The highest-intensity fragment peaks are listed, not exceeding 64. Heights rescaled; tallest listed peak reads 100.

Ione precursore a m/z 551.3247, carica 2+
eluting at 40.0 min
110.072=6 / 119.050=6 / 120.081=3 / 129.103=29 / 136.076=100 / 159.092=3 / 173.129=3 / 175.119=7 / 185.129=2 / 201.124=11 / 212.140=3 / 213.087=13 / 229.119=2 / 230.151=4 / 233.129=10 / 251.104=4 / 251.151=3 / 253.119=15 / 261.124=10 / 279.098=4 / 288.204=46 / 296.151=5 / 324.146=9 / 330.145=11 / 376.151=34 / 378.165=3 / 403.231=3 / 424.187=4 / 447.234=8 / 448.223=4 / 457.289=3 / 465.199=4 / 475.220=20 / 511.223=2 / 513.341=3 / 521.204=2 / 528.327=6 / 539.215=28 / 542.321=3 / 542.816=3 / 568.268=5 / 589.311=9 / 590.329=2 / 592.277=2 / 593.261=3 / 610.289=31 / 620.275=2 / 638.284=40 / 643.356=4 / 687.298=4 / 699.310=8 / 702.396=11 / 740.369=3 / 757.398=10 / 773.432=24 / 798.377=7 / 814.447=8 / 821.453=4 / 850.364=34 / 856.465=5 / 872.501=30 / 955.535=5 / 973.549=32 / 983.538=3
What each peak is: [(175.119, "y(1)+ +R"), (288.204, "y(2)+ +L"), (403.231, "y(3)+ +D"), (589.311, "y(4)+ +W"), (702.396, "y(5)+ +L"), (773.432, "y(6)+ +A"), (872.501, "y(7)+ +V"), (973.549, "y(8)+ +T"), (230.151, "b(2)+ +KT"), (513.341, "b(5)+ +VAL"), (814.447, "b(7)+ +WD"), (955.535, "y(8)-H2O+"), (212.140, "b(2)-H2O+"), (542.321, "precursor-H2O++"), (542.816, "precursor-NH3++"), (159.092, "immonium W")]
Sequence: KTVALWDLR
Posterior probability: 99%
Lower-ranked matches: -
Modifications: none | Chemical formula: C51H84N14O13 | Monoisotopic mass: 1100.6342 Da | Bonds covered: 8 of 8

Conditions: The biological source of the sample is Homo sapiens. MS/MS fragmentation: HCD.